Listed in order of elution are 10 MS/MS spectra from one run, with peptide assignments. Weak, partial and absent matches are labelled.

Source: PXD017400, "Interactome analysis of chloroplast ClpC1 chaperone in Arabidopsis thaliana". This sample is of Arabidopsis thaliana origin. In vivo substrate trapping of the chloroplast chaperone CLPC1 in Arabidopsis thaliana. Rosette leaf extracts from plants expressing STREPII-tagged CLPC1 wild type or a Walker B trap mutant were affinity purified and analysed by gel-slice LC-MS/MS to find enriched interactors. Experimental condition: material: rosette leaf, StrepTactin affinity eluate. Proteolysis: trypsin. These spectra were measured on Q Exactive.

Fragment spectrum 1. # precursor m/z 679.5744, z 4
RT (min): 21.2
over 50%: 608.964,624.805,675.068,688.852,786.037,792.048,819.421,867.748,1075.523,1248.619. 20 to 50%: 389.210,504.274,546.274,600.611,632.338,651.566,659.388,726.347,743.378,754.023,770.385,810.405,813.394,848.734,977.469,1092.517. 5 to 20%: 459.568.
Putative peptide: NGGIDTDKDYPYKGVDGTC(+57.02)DQIRK (90%)
Monoisotopic mass: 2714.2606 Da | Precursor mass error: +2.9 ppm | Precursor neutral mass: 2714.268 Da
Assigned peaks:
- 792.048: y20(3+)
- 867.748: y23(3+)
- 819.421: y6
- 688.852: y12(2+)
- 1248.619: y11
- 624.805: y11(2+)
- 675.068: parent-18(4+)
- 977.469: y8
- 1092.517: y9
- 659.388: y5
- 848.734: y22(3+)
- 810.405: y14-17(2+)
- 770.385: y13(2+)
- 546.274: y14(3+)
- 459.568: y12(3+)

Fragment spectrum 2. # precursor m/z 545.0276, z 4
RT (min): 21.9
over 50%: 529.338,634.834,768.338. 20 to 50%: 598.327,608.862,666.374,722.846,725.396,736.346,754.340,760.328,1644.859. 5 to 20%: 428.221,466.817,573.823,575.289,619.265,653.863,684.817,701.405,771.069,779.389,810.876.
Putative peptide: AM(+15.99)NRNNEDYRSPAIPALTK (60%); alternatively other (40%)
Precursor neutral mass: 2176.081 Da
Assigned peaks:
- 529.338: y5
- 768.338: b13(2+)
- 608.862: y11(2+)
- 666.374: y12(2+)
- 779.389: y14-17(2+)

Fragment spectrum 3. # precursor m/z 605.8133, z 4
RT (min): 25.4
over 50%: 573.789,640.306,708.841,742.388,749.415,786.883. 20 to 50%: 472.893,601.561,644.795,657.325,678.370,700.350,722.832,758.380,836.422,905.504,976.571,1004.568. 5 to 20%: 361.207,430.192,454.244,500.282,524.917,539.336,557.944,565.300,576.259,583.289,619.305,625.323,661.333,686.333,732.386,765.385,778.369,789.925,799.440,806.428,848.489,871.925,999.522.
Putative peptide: GFRFGLAVGVHNEEGRDEFRK (90%)
Monoisotopic mass: 2419.2145 Da | Precursor mass error: +3.9 ppm | Precursor neutral mass: 2419.224 Da
Assigned peaks:
- 786.883: y13(2+)
- 708.841: y11(2+)
- 749.415: b7
- 640.306: y10(2+)
- 905.504: b9
- 472.893: y11(3+)
- 601.561: parent-17(4+)
- 976.571: a10
- 1004.568: b10
- 758.380: y12(2+)
- 836.422: y14(2+)
- 678.370: b6
- 557.944: y14(3+)
- 524.917: y13(3+)
- 661.333: b6-17
- 454.244: y7(2+)
- 778.369: y13-17(2+)
- 848.489: b8
- 583.289: y9(2+)
- 871.925: y15(2+)
- 732.386: b7-17

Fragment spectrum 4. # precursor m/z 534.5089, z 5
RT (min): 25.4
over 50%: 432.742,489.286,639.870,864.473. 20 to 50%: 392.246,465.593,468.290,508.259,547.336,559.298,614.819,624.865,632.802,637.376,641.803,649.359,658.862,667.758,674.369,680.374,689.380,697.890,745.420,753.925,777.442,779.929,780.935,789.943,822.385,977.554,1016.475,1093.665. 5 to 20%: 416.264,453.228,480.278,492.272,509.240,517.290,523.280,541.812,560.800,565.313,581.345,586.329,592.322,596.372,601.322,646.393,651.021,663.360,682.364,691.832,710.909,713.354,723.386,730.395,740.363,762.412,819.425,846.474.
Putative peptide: KPELKVIGVEPTESAILSGGKPGPHK (90%)
Monoisotopic mass: 2667.4960 Da | Precursor mass error: +4.6 ppm | Precursor neutral mass: 2667.508 Da
Assigned peaks:
- 864.473: y9
- 432.742: y9(2+)
- 489.286: y10(2+)
- 547.336: b10(2+)
- 977.554: y10
- 637.376: b12-18(2+)
- 624.865: y13(2+)
- 1093.665: b10
- 777.442: y8
- 745.420: b14-18(2+)
- 689.380: y14(2+)
- 780.935: b15-18(2+)
- 680.374: y14-18(2+)
- 789.943: b15(2+)
- 779.929: y16-17(2+)
- 468.290: b4
- 646.393: b12(2+)
- 710.909: b13(2+)
- 581.345: y12(2+)
- 846.474: b16(2+)
- 596.372: b5
- 480.278: y10-18(2+)

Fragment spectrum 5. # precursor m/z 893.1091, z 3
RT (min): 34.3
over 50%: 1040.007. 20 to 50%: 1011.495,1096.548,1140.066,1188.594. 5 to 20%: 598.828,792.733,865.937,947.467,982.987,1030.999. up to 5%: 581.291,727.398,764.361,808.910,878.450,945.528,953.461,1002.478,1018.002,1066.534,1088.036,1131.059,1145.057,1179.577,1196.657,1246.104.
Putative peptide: VSDPSLGGAYNGTFDILNEQNRGPR (99%)
Monoisotopic mass: 2676.2892 Da | Precursor mass error: +6.1 ppm | Precursor neutral mass: 2676.305 Da
Assigned peaks:
- 1040.007: y19(2+)
- 1188.594: y22(2+)
- 1140.066: y21(2+)
- 1096.548: y20(2+)
- 1011.495: y18(2+)
- 947.467: y16(2+)
- 792.733: y22(3+)
- 598.828: y10(2+)
- 982.987: y17(2+)
- 865.937: y15(2+)
- 1030.999: y19-18(2+)
- 808.910: y14(2+)
- 1131.059: y21-18(2+)
- 1246.104: y23(2+)
- 1179.577: y22-18(2+)
- 1066.534: y9-17
- 1196.657: y10
- 953.461: y8-17
- 581.291: b6-18
- 1088.036: y20-17(2+)
- 727.398: y6

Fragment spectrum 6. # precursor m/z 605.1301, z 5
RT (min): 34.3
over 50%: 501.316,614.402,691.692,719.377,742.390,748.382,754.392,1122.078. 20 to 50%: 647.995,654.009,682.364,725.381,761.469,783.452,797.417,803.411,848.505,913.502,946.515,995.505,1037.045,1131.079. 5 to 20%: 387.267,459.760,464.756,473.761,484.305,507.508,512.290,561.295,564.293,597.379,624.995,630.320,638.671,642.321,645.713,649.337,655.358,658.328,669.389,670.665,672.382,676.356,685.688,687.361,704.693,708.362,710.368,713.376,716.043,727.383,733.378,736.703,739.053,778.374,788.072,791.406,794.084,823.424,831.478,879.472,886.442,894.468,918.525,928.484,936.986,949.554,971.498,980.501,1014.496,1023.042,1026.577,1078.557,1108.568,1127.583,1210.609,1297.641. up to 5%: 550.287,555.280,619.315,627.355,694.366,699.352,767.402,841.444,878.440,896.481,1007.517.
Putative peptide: NSSRPIKYPSEKRDVDSLTSFLNLVR (99%)
Monoisotopic mass: 3020.6043 Da | Precursor mass error: +3.2 ppm | Precursor neutral mass: 3020.614 Da
Assigned peaks:
- 501.316: y4
- 754.392: b20(3+)
- 1122.078: b20-18(2+)
- 614.402: y5
- 691.692: b18(3+)
- 654.009: b17(3+)
- 725.381: b19(3+)
- 848.505: y7
- 803.411: b21(3+)
- 946.515: b8
- 761.469: y6
- 1037.045: b18(2+)
- 783.452: b7
- 1131.079: b20(2+)
- 980.501: b17(2+)
- 971.498: b17-18(2+)
- 473.761: b8(2+)
- 936.986: b16(2+)
- 1078.557: b19-18(2+)
- 624.995: b16(3+)
- 464.756: b8-18(2+)
- 949.554: y8
- 879.472: b15(2+)
- 831.478: y7-17
- 597.379: y5-17
- 918.525: a8
- 655.358: b6
- 630.320: b11(2+)
- 694.366: b12(2+)

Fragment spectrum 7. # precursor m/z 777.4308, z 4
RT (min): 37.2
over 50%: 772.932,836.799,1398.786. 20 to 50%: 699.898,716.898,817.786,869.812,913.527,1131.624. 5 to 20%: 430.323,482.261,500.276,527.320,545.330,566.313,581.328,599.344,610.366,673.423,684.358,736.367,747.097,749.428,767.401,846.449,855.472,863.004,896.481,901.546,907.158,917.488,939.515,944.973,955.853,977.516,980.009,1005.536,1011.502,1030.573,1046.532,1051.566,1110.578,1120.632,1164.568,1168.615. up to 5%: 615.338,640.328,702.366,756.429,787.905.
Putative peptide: EIKEVGPDGQEVTKVVPAVTEEVKDALVK (90%)
Monoisotopic mass: 3105.6809 Da | Precursor mass error: +4.2 ppm | Precursor neutral mass: 3105.694 Da
Assigned peaks:
- 772.932: parent-18(4+)
- 836.799: y24(3+)
- 1398.786: y13
- 699.898: y13(2+)
- 1131.624: y10
- 869.812: y25(3+)
- 716.898: y27(4+)
- 913.527: y17(2+)
- 817.786: y23(3+)
- 673.423: y6
- 901.546: y8
- 482.261: b4-18
- 599.344: b5
- 747.097: y21(3+)
- 500.276: b4
- 581.328: b5-18
- 1164.568: b11-18
- 863.004: y16(2+)
- 1030.573: y9
- 846.449: b16-17(2+)
- 749.428: y14(2+)
- 566.313: y10(2+)
- 980.009: b19-17(2+)
- 527.320: y5-18
- 545.330: y5

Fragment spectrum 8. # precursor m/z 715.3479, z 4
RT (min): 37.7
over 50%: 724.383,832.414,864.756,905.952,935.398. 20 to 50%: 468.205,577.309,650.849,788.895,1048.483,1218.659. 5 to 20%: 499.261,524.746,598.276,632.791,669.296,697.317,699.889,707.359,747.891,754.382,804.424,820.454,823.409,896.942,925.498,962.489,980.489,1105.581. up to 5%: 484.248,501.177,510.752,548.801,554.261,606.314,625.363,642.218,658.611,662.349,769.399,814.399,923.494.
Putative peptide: (+42.01)-SHPRNADDIFSEFFGVSRPSGPSGPR (90%)
Monoisotopic mass: 2857.3532 Da | Precursor mass error: +3.2 ppm | Precursor neutral mass: 2857.362 Da
Assigned peaks:
- 832.414: y16(2+)
- 905.952: y17(2+)
- 724.383: y14(2+)
- 935.398: b8
- 864.756: y24(3+)
- 468.205: b8(2+)
- 650.849: y13(2+)
- 577.309: y12(2+)
- 1048.483: b9
- 788.895: y15(2+)
- 524.746: b9(2+)
- 754.382: y8
- 697.317: b12-18(2+)
- 669.296: int PRNADD
- 962.489: y18(2+)
- 823.409: y16-18(2+)
- 598.276: b10(2+)
- 980.489: y10-17
- 896.942: y17-18(2+)
- 632.791: b11-18(2+)
- 499.261: y10(2+)
- 548.801: y11(2+)

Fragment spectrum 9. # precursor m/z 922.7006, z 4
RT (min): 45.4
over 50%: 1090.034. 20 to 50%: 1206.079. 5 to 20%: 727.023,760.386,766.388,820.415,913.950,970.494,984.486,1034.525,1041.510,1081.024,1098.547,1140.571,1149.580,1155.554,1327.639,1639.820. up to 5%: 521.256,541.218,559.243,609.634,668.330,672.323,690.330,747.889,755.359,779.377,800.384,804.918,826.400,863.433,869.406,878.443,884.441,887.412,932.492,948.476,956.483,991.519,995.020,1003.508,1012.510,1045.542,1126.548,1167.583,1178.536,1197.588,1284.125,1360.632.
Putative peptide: SAAEEALQSFSGVTMPNAEQPFRLNWASFSTGEK (90%)
Monoisotopic mass: 3686.7311 Da | Precursor mass error: +11.4 ppm | Precursor neutral mass: 3686.773 Da
Assigned peaks:
- 1090.034: y19(2+)
- 1206.079: y21(2+)
- 1155.554: y20(2+)
- 727.023: y19(3+)
- 1327.639: y24(2+)
- 1081.024: y19-18(2+)
- 984.486: y17(2+)
- 820.415: y14(2+)
- 1041.510: y18(2+)
- 1639.820: y14
- 884.441: y15(2+)
- 1284.125: y23(2+)
- 755.359: y7
- 559.243: b6
- 672.323: b7
- 800.384: b8
- 826.400: y8
- 1360.632: b14-18
- 887.412: b9
- 1178.536: b12
- 521.256: y5
- 869.406: b9-18
- 668.330: y6

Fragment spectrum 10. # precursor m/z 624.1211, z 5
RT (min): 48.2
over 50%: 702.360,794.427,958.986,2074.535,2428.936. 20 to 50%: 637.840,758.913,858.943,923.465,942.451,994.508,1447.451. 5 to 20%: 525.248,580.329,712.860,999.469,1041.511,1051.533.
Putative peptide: ATDTGEIGSALLAAEEAIEDVEETERLKR (90%)
Monoisotopic mass: 3115.5521 Da | Precursor mass error: +5.5 ppm | Precursor neutral mass: 3115.569 Da
Assigned peaks:
- 702.360: y11(2+)
- 794.427: y13(2+)
- 958.986: y16(2+)
- 994.508: y17(2+)
- 758.913: y12(2+)
- 923.465: y15(2+)
- 858.943: y14(2+)
- 637.840: y10(2+)
- 580.329: y9(2+)